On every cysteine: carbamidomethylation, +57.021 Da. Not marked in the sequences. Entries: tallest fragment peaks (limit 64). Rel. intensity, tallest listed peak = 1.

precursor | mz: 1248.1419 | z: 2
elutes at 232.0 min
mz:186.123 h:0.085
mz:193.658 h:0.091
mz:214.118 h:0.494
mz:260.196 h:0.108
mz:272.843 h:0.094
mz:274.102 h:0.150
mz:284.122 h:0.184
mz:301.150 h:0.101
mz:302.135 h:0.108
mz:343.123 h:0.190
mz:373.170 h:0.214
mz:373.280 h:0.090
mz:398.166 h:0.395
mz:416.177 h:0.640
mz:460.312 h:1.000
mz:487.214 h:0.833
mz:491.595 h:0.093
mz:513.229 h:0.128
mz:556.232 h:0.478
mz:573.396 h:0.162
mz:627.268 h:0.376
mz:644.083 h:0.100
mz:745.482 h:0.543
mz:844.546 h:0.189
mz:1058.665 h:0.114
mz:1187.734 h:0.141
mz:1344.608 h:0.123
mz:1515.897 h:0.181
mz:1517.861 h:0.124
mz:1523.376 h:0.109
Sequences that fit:
* [Carbamyl]-AVSDASAGDYGSAIETLVTAISLIK: 99%
Chemical formula: C108H179N27O40 | Precursor error: -4.4 ppm | Matched intensity: 83% | Bond coverage: 11 of 24 | Protein match: Cleavage and polyadenylation specificity factor subunit 6 (CPSF6, Q16630) | Position in protein: 432-456 | Protein's organism: Homo sapiens | Measured neutral mass: 2494.269 Da | Residues whose order the peaks leave open: A1-V2, S6-Y10, G11-L17, T19-A20, I24-K25
Peaks accounted for:
a2	186.123
b2	214.118
y2	260.196
int. SDA	274.102
int. VSD-H2O	284.122
b3	301.150
int. VSD	302.135
int. VSDA	373.170
y3	373.280
b4-H2O	398.166
b4	416.177
y4	460.312
b5	487.214
b6-H2O	556.232
y5	573.396
b7-H2O	627.268
y7	745.482
y8	844.546
y15	1515.897

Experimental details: Organism(s): Homo sapiens. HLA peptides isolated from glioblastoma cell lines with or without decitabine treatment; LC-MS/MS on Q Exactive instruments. Experimental condition: material: glioblastoma cell line cells. Ions fragmented via HCD.